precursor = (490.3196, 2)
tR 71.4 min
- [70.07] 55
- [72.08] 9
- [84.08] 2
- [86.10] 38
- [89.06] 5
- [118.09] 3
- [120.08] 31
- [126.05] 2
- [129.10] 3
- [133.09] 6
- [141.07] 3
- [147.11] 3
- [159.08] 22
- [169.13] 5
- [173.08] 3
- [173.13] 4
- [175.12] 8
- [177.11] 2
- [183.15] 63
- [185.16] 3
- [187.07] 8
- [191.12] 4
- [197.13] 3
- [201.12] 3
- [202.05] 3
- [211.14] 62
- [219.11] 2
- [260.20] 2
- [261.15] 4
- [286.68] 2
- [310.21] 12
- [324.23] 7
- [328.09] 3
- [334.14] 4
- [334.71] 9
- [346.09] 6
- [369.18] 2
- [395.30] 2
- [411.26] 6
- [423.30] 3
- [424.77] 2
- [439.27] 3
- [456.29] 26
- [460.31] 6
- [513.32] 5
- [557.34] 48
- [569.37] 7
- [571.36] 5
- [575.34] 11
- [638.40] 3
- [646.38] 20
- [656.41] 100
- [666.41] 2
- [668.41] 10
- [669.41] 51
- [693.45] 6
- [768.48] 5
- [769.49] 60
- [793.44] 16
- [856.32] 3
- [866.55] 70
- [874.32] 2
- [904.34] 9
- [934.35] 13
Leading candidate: LPIVTPALR
Reliability: confident, 99%
Other contenders: none in contention
Mods: none | Monoisotopic mass: 978.6226 Da | Error: +2.1 ppm | Cleavages seen: 6 of 8 | Taxon: Homo sapiens | Measured neutral mass: 978.625 Da | Order not shown by the fragments: P6-L8
Explained peaks: 70.07 [imm(P)] | 72.08 [imm(V)] | 86.10 [imm(L/I)] | 173.13 [internal VT-CO] | 175.12 [y1] | 183.15 [a2] | 201.12 [internal VT] | 211.14 [b2] | 310.21 [internal PIV] | 324.23 [b3] | 395.30 [a4] | 411.26 [internal PIVT] | 423.30 [b4] | 424.77 [y8-H2O++] | 439.27 [y4-NH3] | 456.29 [y4] | 557.34 [y5] | 638.40 [y6-H2O] | 656.41 [y6] | 769.49 [y7] | 866.55 [y8]

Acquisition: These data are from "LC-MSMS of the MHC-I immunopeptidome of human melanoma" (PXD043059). Species sampled: Homo sapiens. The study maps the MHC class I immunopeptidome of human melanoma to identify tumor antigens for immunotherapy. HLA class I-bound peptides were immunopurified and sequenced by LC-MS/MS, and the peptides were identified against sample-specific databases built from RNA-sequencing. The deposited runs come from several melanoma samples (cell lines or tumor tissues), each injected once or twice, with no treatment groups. Sample details: extract: MHC class I immunoprecipitated peptides. No protease step here; the peptides were measured undigested. The instrument used was orbitrap.